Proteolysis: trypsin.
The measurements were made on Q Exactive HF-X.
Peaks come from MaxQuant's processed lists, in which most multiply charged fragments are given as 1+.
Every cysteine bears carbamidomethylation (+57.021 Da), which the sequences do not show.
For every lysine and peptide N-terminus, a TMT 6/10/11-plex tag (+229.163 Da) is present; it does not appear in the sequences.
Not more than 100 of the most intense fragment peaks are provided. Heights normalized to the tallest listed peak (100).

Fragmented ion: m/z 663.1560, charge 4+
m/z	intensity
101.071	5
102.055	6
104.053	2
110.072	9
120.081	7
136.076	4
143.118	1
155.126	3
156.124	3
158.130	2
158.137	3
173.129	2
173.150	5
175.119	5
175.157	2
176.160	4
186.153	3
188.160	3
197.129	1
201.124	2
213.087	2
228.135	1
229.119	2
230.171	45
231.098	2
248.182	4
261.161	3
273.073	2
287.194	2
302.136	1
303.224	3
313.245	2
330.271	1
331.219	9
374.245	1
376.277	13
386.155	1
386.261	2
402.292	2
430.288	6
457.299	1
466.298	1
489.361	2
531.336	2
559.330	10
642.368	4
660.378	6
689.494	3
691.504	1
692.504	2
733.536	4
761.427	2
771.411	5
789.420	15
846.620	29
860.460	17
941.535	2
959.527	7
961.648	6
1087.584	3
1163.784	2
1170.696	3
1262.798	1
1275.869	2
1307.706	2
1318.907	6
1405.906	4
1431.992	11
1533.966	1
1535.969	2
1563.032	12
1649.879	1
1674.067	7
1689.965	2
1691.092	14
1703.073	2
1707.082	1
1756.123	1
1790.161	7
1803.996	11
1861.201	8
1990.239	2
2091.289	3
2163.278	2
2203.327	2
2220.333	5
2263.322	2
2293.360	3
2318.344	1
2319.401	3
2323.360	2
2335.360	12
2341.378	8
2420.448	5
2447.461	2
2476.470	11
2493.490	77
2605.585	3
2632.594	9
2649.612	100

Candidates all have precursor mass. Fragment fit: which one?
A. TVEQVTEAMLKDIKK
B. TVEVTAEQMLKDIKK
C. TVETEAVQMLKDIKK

Answer: C
b and y ions with a match: 15 for A, 17 for B and 23 for C.

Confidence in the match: 99%
Assigned peaks: 2649.612 prec, 230.171 intact tag, 846.620 y3, 860.460 b6, 789.420 b5, 1691.092 y8, 376.277 y1, 1563.032 y7, 1803.996 b12, 1431.992 y6, 559.330 b3, 331.219 b1, 1861.201 y10, 959.527 b7, 1790.161 y9, 1674.067 y8-17, 430.288 b2, 1318.907 y5, 102.055 immonium E, 660.378 b4, 961.648 y4, 771.411 b5-18, 101.071 immonium Q, 2220.333 y13, 733.536 y2, 642.368 b4-18, 2091.289 y12, 303.224 a1, 1087.584 b8, 2319.401 y14, 1990.239 y11, 402.292 a2, 104.053 immonium M, 531.336 a3, 761.427 a5, 302.136 int. TEA